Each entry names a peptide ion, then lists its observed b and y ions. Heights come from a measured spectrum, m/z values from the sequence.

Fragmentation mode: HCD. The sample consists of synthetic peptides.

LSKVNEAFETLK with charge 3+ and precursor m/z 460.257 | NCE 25
147.113	4	y1+
201.123	3	b2+
260.197	2	y2+
319.181	5	y5++
336.190	7	b6++
354.700	1	y6++
361.245	6	y3+
371.708	5	b7++
490.287	12	y4+
542.330	2	b5+
589.824	14	y10++
633.340	100	y11++
637.356	40	y5+
671.372	10	b6+
708.393	12	y6+
742.409	4	b7+
837.435	3	y7+
951.478	5	y8+
1050.547	6	y9+

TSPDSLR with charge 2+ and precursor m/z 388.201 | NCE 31
175.119	19	y1+
189.087	25	b2+
288.203	3	y2+
294.161	81	y5++
337.677	2	y6++
375.235	65	y3+
490.262	79	y4+
587.315	100	y5+
674.347	6	y6+

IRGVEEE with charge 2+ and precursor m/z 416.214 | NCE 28
148.060	100	y1+
270.192	8	b2+
277.103	8	y2+
278.166	7	b5++
327.214	3	b3+
342.687	8	b6++
426.282	47	b4+
555.325	99	b5+
684.367	94	b6+
718.337	4	y6+

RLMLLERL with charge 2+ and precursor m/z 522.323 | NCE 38
132.102	88	y1+
288.203	28	y2+
401.233	15	b3+
456.776	34	b7++
514.317	100	b4+
530.330	19	y4+
627.401	64	b5+
643.414	19	y5+
756.444	76	b6+
774.454	71	y6+
887.538	37	y7+

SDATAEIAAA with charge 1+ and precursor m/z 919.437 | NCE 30
274.103	18	b3+
375.151	23	b4+
446.188	47	b5+
575.231	100	b6+
688.315	29	b7+
759.352	22	b8+

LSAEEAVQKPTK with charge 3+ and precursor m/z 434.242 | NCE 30
147.113	11	y1+
201.123	24	b2+
248.160	6	y2+
301.187	2	y5++
345.213	44	y3+
350.721	4	y6++
386.240	9	y7++
450.761	21	y8++
473.308	23	y4+
515.282	31	y9++
530.246	2	b5+
550.801	58	y10++
594.317	100	y11++
601.367	32	y5+
700.435	36	y6+
771.472	45	y7+
900.515	36	y8+
1029.557	11	y9+

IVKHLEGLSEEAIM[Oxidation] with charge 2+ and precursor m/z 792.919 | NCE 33
166.053	100	y1+
213.160	6	b2+
279.137	52	y2+
350.174	7	y3+
445.777	2	b8++
478.314	4	b4+
479.217	2	y4+
489.293	2	b9++
553.814	8	b10++
591.398	9	b5+
618.335	26	b11++
653.854	25	b12++
710.396	3	b13++
720.440	10	b6+
777.462	5	b7+
890.546	14	b8+
977.578	6	b9+
1106.620	6	b10+
1235.663	11	b11+
1306.700	26	b12+
1419.784	7	b13+

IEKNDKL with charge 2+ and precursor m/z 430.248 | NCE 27
132.102	13	y1+
243.134	35	b2+
260.197	12	y2+
309.184	17	y5++
364.701	31	b6++
373.706	42	y6++
375.224	5	y3+
485.272	4	b4+
489.267	18	y4+
617.362	89	y5+
728.394	27	b6+
746.404	100	y6+

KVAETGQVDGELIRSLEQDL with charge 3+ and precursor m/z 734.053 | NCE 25
132.102	33	y1+
228.171	3	b2+
247.129	66	y2+
299.208	2	b3+
357.693	3	b7++
375.187	24	y3+
407.227	2	b8++
428.250	6	b4+
464.740	5	b9++
493.251	3	b10++
504.230	12	y4+
529.298	4	b5+
557.772	13	b11++
586.320	2	b6+
614.314	18	b12++
617.314	1	y5+
636.843	1	y11++
670.856	4	b13++
704.346	5	y6+
714.378	17	b7+
748.907	38	b14++
792.423	14	b15++
813.446	10	b8+
848.965	79	b16++
860.447	19	y7+
913.486	100	b17++
928.473	12	b9+
973.531	15	y8+
977.516	67	b18++
985.495	5	b10+
1035.029	73	b19++
1036.529	11	y19++
1086.615	6	y9+
1114.537	15	b11+
1227.622	6	b12+
1387.706	1	y12+

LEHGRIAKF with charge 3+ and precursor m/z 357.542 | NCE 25
166.086	9	y1+
243.134	8	b2+
294.181	3	y2+
346.216	9	y6++
365.218	1	y3+
380.193	2	b3+
389.222	3	b7++
414.746	100	y7++
453.269	4	b8++
479.267	38	y8++
691.425	10	y6+
777.437	1	b7+

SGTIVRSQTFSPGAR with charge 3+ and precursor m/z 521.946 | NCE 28
145.061	7	b2+
175.119	3	y1+
200.619	13	y4++
244.135	5	y5++
246.108	14	b3+
303.178	5	y3+
359.193	3	b4+
400.230	48	y4+
458.261	2	b5+
487.262	49	y5+
553.789	17	y10++
603.323	100	y11++
614.362	3	b6+
634.331	18	y6+
659.865	70	y12++
701.394	5	b7+
710.389	30	y13++
735.378	14	y7+
738.900	15	y14++
829.453	3	b8+
930.500	6	b9+
950.469	3	y9+

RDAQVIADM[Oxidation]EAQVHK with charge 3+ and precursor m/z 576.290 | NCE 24
147.113	22	y1+
342.195	11	b6++
429.711	11	y7++
471.231	22	b4+
487.224	22	y8++
522.743	22	y9++
570.299	100	b5+
582.336	11	y5+
683.383	33	b6+
711.378	11	y6+
754.421	11	b7+
790.878	22	b14++
869.448	11	b8+
973.441	33	y8+
1044.478	33	y9+

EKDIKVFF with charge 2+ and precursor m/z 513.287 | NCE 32
166.086	100	y1+
258.145	7	b2+
313.155	67	y2+
357.213	21	b6++
373.172	15	b3+
412.223	3	y3+
430.747	5	b7++
448.766	20	y7++
486.256	9	b4+
540.318	34	y4+
614.351	6	b5+
653.402	13	y5+
713.419	11	b6+
768.429	29	y6+
860.488	10	b7+
896.524	2	y7+

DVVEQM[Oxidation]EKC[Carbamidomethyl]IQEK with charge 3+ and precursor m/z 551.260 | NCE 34
147.113	57	y1+
215.103	100	b2+
259.153	3	y4++
276.155	33	y2+
314.171	8	b3+
339.168	2	y5++
403.215	3	y6++
404.214	18	y3+
467.737	3	y7++
517.298	11	y4+
541.254	15	y8++
605.284	28	y9++
669.805	53	y10++
677.329	22	y5+
719.339	96	y11++
805.424	12	y6+
934.466	10	y7+
1081.502	7	y8+
1209.560	2	y9+